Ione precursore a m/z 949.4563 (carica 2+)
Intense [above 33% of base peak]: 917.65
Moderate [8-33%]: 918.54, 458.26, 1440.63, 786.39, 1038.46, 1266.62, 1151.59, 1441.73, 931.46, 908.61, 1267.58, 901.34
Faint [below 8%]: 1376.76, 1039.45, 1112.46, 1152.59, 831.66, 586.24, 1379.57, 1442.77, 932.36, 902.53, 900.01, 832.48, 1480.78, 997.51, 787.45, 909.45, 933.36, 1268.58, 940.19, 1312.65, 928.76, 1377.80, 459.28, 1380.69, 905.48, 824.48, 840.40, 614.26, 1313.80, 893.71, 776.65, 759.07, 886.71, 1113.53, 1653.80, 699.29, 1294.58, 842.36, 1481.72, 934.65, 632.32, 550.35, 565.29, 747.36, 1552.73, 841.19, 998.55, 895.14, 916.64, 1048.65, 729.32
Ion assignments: {"458.26": "y4", "586.24": "y5 +Q", "699.29": "y6 +L", "786.39": "y7 +S", "901.34": "y8 +D", "1038.46": "y9 +H", "1151.59": "y10 +L", "1266.62": "y11 +D", "1379.57": "y12 +I", "1480.78": "y13 +T", "840.40": "y15^2 +QA", "632.32": "b6", "747.36": "b7 +D", "997.51": "b9 +LH", "1112.46": "b10 +D", "1312.65": "b12 +SL", "1440.63": "b13 +Q", "614.26": "b6-H2O", "729.32": "b7-H2O", "842.36": "b8-H2O", "1294.58": "b12-H2O", "459.28": "y4 isotope", "787.45": "y7 isotope", "902.53": "y8 isotope", "998.55": "b9 isotope", "1039.45": "y9 isotope", "1113.53": "b10 isotope", "1152.59": "y10 isotope", "1267.58": "y11 isotope", "1313.80": "b12 isotope", "1380.69": "y12 isotope", "1441.73": "b13 isotope", "1481.72": "y13 isotope"}
Top hit: AM(ox)QATIDLHDSLQPGER 99%
Monoisotopic mass: 1896.9000 Da; Matched intensity: 47%; Backbone bonds with an ion: 11 of 16; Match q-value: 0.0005; Protein: Sec translocon accessory complex subunit YajC (yajC, P9WL75); Location: 28-44; Order taken from the database: A1-M2, Q3-A4, P14-R17

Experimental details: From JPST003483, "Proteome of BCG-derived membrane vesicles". Sample source (organism): Mycobacterium tuberculosis variant bovis BCG. Sample conditions: strain: BCG; material: membrane vesicles; extract: SDS-PAGE in-gel tryptic digest. enzyme=trypsin. Acquisition was done on LTQ Orbitrap Velos Pro. MS2 resolution: low (0.5 m/z tolerance).